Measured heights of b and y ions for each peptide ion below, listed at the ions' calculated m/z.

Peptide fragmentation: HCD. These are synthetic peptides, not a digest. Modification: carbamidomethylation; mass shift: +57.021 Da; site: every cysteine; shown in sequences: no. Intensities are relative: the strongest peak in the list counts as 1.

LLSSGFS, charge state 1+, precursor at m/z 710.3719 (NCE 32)
227.175(1.00) <b2>
253.118(0.50) <y2>
310.140(0.19) <y3>
314.207(0.25) <b3>
397.172(0.16) <y4>
458.261(0.18) <b5>
484.204(0.34) <y5>
605.329(0.11) <b6>

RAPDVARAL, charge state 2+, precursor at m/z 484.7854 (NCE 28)
132.102(0.69) <y1>
203.139(0.11) <y2>
228.146(0.12) <b2>
305.669(0.03) <b6++>
371.216(0.11) <y7++>
383.720(0.45) <b7++>
419.238(0.13) <b8++>
430.277(0.04) <y4>
440.225(0.88) <b4>
529.346(1.00) <y5>
539.294(0.15) <b5>
610.331(0.14) <b6>
644.373(0.04) <y6>
741.425(0.36) <y7>
812.462(0.32) <y8>

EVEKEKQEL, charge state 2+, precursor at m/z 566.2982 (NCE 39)
132.102(0.95) <y1>
229.118(1.00) <b2>
452.243(0.32) <y7++>
486.256(0.68) <b4>
500.751(0.84) <b8++>
517.298(0.63) <y4>
615.298(0.47) <b5>
774.436(0.42) <y6>
871.452(0.79) <b7>
903.478(0.63) <y7>
1000.495(0.37) <b8>

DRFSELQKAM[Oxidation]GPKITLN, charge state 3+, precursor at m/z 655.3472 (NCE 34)
133.061(1.00) <y1>
246.145(0.29) <y2>
272.135(0.09) <b2>
318.143(0.02) <b5++>
347.193(0.05) <y3>
374.685(0.03) <b6++>
419.204(0.03) <b3>
480.763(0.03) <y9++>
506.236(0.05) <b4>
538.280(0.30) <b9++>
544.810(0.05) <y10++>
611.798(0.10) <b10++>
635.278(0.49) <b5>
640.309(0.11) <b11++>
685.424(0.03) <y6>
729.903(0.02) <y13++>
742.446(0.09) <y7>
748.362(0.41) <b6>
752.882(0.30) <b13++>
809.424(0.20) <b14++>
859.948(0.15) <b15++>
876.421(0.41) <b7>
889.481(0.06) <y8>
916.490(0.09) <b16++>
960.518(0.07) <y9>
1004.516(0.11) <b8>
1088.613(0.03) <y10>

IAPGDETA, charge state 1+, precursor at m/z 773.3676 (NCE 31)
191.103(0.02) <y2>
492.194(0.01) <y5>
589.246(1.00) <y6>
660.284(0.07) <y7>

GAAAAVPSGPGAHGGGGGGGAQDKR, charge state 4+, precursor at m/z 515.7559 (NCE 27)
129.066(0.02) <b2>
200.103(0.07) <b3>
271.140(0.06) <b4>
303.214(0.05) <y2>
342.177(0.10) <b5>
441.246(0.06) <b6>
479.231(0.04) <y17+++>
508.242(0.03) <y18+++>
508.747(0.02) <y12++>
540.593(1.00) <y19+++>
573.615(0.13) <y20+++>
577.276(0.02) <y13++>
689.832(0.03) <y16++>
718.343(0.06) <y17++>
761.859(0.09) <y18++>
810.385(0.12) <y19++>

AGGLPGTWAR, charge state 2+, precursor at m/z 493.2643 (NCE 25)
186.087(0.11) <b3>
299.171(0.13) <b4>
344.182(0.31) <y6++>
400.724(0.02) <y7++>
432.235(0.01) <y3>
590.305(0.04) <y5>
687.357(1.00) <y6>
857.463(0.01) <y8>

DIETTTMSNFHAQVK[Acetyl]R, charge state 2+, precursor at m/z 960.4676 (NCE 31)
175.119(0.24) <y1>
229.118(0.37) <b2>
345.224(0.20) <y2>
358.161(0.25) <b3>
444.293(0.17) <y3>
459.209(0.17) <b4>
564.799(0.07) <y9++>
572.352(0.29) <y4>
630.319(0.15) <y10++>
643.389(0.45) <y5>
680.843(0.25) <y11++>
731.367(0.21) <y12++>
780.448(0.58) <y6>
781.891(0.29) <y13++>
846.412(0.22) <y14++>
927.516(0.28) <y7>
1041.559(0.34) <y8>
1128.591(1.00) <y9>
1259.631(0.54) <y10>
1360.679(0.68) <y11>
1461.727(0.33) <y12>
1562.774(0.23) <y13>

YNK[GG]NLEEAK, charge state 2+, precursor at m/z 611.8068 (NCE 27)
147.113(0.31) <y1>
218.150(0.59) <y2>
278.114(0.45) <b2>
347.193(0.29) <y3>
438.714(0.01) <b6++>
473.254(0.40) <y7++>
476.235(0.42) <y4>
503.235(0.14) <b7++>
520.251(0.42) <b3>
530.275(0.87) <y8++>
589.319(0.33) <y5>
634.294(0.07) <b4>
703.362(0.98) <y6>
747.378(0.12) <b5>
876.421(0.12) <b6>
945.500(1.00) <y7>
1005.464(0.20) <b7>
1059.543(0.28) <y8>
1076.501(0.13) <b8>

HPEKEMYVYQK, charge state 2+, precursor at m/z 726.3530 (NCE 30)
147.113(0.15) <y1>
235.119(0.61) <b2>
275.171(0.19) <y2>
438.235(0.32) <y3>
507.739(0.04) <b8++>
537.303(0.10) <y4>
544.776(0.04) <y8++>
589.271(0.10) <b9++>
609.297(0.03) <y9++>
621.299(0.04) <b5>
653.300(0.05) <b10++>
657.824(1.00) <y10++>
700.366(0.05) <y5>
831.407(0.11) <y6>
915.403(0.05) <b7>
960.450(0.12) <y7>
1014.471(0.21) <b8>
1088.544(0.19) <y8>
1177.535(0.14) <b9>
1217.587(0.26) <y9>
1305.593(0.04) <b10>
1314.640(0.34) <y10>

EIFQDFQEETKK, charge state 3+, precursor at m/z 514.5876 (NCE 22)
243.134(0.04) <b2>
317.674(0.01) <y5++>
381.703(0.01) <y6++>
455.237(0.06) <y7++>
512.751(0.36) <y8++>
576.780(0.51) <y9++>
633.288(0.10) <b5>
634.341(0.02) <y5>
650.314(1.00) <y10++>
706.856(0.02) <y11++>
1024.495(0.01) <y8>

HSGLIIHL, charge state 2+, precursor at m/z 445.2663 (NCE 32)
132.102(0.09) <y1>
225.098(0.36) <b2>
269.161(1.00) <y2>
282.120(0.08) <b3>
379.719(0.16) <b7++>
382.245(0.15) <y3>
395.204(0.43) <b4>
495.329(0.01) <y4>
508.288(0.80) <b5>
621.372(0.64) <b6>
665.434(0.07) <y6>
752.466(0.16) <y7>
758.431(0.02) <b7>

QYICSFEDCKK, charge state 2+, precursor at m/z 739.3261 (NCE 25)
147.113(0.20) <y1>
275.208(0.09) <y2>
292.129(0.61) <b2>
405.213(0.35) <b3>
435.238(0.30) <y3>
537.223(0.30) <y8++>
550.265(0.21) <y4>
565.244(0.05) <b4>
593.765(0.38) <y9++>
666.273(0.06) <b10++>
675.297(0.24) <y10++>
679.308(0.26) <y5>
826.376(0.24) <y6>
913.408(0.62) <y7>
1073.439(1.00) <y8>
1186.523(0.72) <y9>
1349.586(0.05) <y10>